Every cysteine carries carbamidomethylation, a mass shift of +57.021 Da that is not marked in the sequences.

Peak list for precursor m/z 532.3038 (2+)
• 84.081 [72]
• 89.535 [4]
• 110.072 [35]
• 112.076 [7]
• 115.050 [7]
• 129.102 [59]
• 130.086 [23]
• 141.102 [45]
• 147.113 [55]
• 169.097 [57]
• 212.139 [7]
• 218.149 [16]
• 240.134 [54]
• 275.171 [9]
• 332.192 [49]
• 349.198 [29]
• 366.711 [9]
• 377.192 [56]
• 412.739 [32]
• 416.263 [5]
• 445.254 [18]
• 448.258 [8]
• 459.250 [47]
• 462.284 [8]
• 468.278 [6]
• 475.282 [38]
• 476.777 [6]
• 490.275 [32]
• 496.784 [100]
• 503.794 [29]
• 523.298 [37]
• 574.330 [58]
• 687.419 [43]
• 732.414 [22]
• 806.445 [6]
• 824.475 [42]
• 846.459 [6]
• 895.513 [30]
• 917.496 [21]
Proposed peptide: KM[Oxidation]TLK[GG]ANK, probability 70%; alternatively something unlisted, probability 30%
Neutral mass: 1062.593 Da
Fragment assignments:
• 84.081 [72] = immonium K-NH3
• 89.535 [4] = none
• 110.072 [35] = none
• 112.076 [7] = none
• 115.050 [7] = none
• 129.102 [59] = y1-H2O
• 130.086 [23] = y1-NH3
• 141.102 [45] = none
• 147.113 [55] = y1
• 169.097 [57] = none
• 212.139 [7] = none
• 218.149 [16] = none
• 240.134 [54] = none
• 275.171 [9] = none
• 332.192 [49] = y3
• 349.198 [29] = a3
• 366.711 [9] = b5^2
• 377.192 [56] = b3
• 412.739 [32] = none
• 416.263 [5] = none
• 445.254 [18] = none
• 448.258 [8] = none
• 459.250 [47] = b7^2
• 462.284 [8] = none
• 468.278 [6] = none
• 475.282 [38] = none
• 476.777 [6] = none
• 490.275 [32] = b4
• 496.784 [100] = none
• 503.794 [29] = none
• 523.298 [37] = prec-H2O^2
• 574.330 [58] = y4
• 687.419 [43] = y5
• 732.414 [22] = b5
• 806.445 [6] = none
• 824.475 [42] = none
• 846.459 [6] = none
• 895.513 [30] = none
• 917.496 [21] = b7

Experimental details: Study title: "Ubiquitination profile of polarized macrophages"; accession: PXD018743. Taxon: Mus musculus. Sample details: material: macrophages; treatment: vehicle (PBS); extract: K-ε-GG ubiquitin remnant peptide enrichment. Proteolysis: trypsin. Mass spectrometer: Q Exactive. Fragmentation method: HCD.